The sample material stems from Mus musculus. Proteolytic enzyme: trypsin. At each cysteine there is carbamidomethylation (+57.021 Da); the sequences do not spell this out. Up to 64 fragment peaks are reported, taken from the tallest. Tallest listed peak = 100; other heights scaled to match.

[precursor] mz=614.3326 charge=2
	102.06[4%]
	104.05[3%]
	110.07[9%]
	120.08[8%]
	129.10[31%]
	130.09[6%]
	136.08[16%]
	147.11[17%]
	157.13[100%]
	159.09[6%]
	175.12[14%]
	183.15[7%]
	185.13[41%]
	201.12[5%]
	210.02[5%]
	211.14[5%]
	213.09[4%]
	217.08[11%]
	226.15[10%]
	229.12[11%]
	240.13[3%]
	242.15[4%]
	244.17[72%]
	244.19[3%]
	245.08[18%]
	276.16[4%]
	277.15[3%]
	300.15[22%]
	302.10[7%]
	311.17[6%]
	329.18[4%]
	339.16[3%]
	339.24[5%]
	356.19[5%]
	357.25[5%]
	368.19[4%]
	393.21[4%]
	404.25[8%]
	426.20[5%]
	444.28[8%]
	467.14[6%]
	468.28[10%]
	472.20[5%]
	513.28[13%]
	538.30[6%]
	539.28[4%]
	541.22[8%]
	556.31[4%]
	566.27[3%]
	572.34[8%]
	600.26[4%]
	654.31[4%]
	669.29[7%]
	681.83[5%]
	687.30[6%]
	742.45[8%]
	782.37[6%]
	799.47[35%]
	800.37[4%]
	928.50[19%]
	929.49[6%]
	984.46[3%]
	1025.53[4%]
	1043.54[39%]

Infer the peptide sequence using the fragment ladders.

The precursor appears at m/z 614.3326 with charge 2+; its neutral mass is 1226.651 Da.

y-ion series, C-terminus onward, starting at 19.018 (water plus a proton):
y1 147.11: +128.09 = K
y2 244.17: +97.06 = P
y3 357.25: +113.08 = L/I
y4 444.28: +87.03 = S
y5 572.34: +128.06 = Q
y7 742.45: +170.11 = a gap (could be A + V, or G + L/I, in either order)
y8 799.47: +57.02 = G
y9 928.50: +129.03 = E
y10 1043.54: +115.04 = tentatively D
Going from the last y ion to the whole peptide (MH+): 184.12 = a gap (could be A + L/I, in either order)

b series, read from the N-terminus, beginning at a proton (1.007):
b2 185.13: +184.12 = a gap (could be A + L/I, in either order)
b3 300.15: +115.02 = tentatively D

These singly charged ions give only part of the sequence: <184.12><115.02>EG<170.11>QSLPK. Any L could be I.

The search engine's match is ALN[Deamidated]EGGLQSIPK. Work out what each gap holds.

- AL: calculated 184.121, observed 184.12
- N[Deamidated]: calculated 115.027, observed 115.02
- GL: calculated 170.106, observed 170.11
The whole peptide comes to 1226.651 Da, against 1226.651 measured.

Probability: 99%
Fragment annotation: 102.06 imm(E), 129.10 y1-H2O, 130.09 y1-NH3, 147.11 y1, 157.13 a2, 183.15 int. IP-CO, 185.13 b2, 201.12 int. SI, 211.14 int. IP, 217.08 int. N[Deamidated]E-CO, 226.15 y2-H2O, 229.12 int. LN[Deamidated], 242.15 int. LQ, 244.17 y2, 245.08 int. N[Deamidated]E, 300.15 b3, 302.10 int. N[Deamidated]EG, 311.17 int. LQS-H2O, 329.18 int. LQS, 339.24 y3-H2O, 356.19 int. GGLQ, 357.25 y3, 444.28 y4, 572.34 y5, 742.45 y7, 799.47 y8, 928.50 y9, 1025.53 y10-H2O, 1043.54 y10